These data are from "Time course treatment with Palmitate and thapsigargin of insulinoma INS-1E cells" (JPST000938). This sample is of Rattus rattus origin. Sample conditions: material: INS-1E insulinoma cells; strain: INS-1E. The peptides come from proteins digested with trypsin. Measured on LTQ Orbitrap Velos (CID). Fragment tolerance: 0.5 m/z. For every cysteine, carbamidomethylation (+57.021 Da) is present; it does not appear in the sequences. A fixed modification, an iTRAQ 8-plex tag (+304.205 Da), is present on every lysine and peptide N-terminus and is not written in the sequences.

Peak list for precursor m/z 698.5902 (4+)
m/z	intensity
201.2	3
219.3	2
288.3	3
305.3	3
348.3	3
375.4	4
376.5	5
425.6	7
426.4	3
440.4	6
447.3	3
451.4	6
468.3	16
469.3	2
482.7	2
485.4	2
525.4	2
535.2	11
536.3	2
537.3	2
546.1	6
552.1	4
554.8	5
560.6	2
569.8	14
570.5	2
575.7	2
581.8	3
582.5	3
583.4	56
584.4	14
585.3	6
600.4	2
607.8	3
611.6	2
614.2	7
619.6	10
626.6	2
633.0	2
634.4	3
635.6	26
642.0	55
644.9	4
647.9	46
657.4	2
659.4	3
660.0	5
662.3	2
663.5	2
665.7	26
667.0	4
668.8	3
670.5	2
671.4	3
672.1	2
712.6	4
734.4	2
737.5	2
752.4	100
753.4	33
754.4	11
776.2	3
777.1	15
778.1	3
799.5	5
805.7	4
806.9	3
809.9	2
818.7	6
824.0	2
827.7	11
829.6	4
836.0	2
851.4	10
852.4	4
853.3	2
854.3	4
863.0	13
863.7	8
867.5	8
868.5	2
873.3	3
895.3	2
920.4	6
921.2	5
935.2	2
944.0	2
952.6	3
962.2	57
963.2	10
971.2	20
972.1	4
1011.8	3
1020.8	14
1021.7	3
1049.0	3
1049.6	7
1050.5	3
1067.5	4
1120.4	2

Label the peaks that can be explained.
  288.3 y2 +LR
  375.4 y3 +S
  535.2 y4 +C
  752.4 y6 +GC
  851.4 y7 +V
  952.6 y8 +T
  1067.5 y9 +D
  569.8 y10^2+ +A
  619.6 b6^2+
  777.1 b9^2+ +EGE
  827.7 b10^2+ +T
  863.0 b11^2+ +A
  971.2 b13^2+ +DT
  1020.8 b14^2+ +V
  962.2 b13-18^2+
  536.3 y4 iso1
  753.4 y6 iso1
  852.4 y7 iso1

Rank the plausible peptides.
AGNEKEEGETADTVGCCSLR
Assignment confidence: 0.99
Close rivals: -

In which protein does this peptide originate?
DNA topoisomerase 1 (Top1, Q9WUL0, Rattus norvegicus), residues 491 to 510; it is shared, with other genes numbering 1.

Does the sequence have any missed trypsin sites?
The peptide has 1, after K5.

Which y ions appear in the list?
y2, y3, y4, y6, y7, y8, y9 and y10.

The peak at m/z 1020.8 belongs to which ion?
That's b14^2+ at m/z 1020.8, in other words the first 14 residues (AGNEKEEGETADTV), charge 2+.